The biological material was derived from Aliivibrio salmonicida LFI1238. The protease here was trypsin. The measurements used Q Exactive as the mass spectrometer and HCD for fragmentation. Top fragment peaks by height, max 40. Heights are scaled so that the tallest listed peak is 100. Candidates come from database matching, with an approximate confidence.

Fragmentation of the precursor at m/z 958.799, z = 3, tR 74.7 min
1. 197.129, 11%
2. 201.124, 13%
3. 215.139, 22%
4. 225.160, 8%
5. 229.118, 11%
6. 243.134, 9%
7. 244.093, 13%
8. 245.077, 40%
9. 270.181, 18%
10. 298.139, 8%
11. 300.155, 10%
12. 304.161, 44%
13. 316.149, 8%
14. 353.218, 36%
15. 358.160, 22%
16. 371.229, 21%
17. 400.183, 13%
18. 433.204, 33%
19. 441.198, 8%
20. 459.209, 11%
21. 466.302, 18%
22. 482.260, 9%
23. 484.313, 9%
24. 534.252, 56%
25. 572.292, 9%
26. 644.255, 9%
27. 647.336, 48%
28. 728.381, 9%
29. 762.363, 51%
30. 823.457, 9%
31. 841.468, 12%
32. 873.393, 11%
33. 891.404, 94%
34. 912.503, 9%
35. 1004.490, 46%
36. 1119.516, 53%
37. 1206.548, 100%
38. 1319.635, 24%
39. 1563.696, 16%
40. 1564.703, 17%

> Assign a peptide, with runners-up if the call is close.
GVITLEDLADQGVDELSDIEDLTEER
Match confidence: firm

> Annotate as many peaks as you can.
1206.55: y10+
891.40: y7+
534.25: y4+
1119.52: y9+
762.36: y6+
647.34: y5+
1004.49: y8+
304.16: y2+
245.08: int(ED)
353.22: b4-H2O+
433.20: y3+
1319.64: y11+
215.14: int(IT)
358.16: int(LED)
371.23: b4+
270.18: b3+
466.30: b5-H2O+
1564.70: y13+ isotope
1563.70: y13+
244.09: int(DQ)
201.12: int(LS)
400.18: int(DQGV)
841.47: b8+
459.21: int(TLED)
873.39: y7-H2O+
197.13: int(IT-H2O)
229.12: int(DL)
300.16: int(DLA)
912.50: b9+
728.38: b7+
243.13: int(LE)
484.31: b5+
823.46: b8-H2O+
316.15: int(LSD)
298.14: int(LSD-H2O)

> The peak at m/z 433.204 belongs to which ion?
The peak at m/z 433.204 is y3+: the last 3 residues (EER), charge 1+.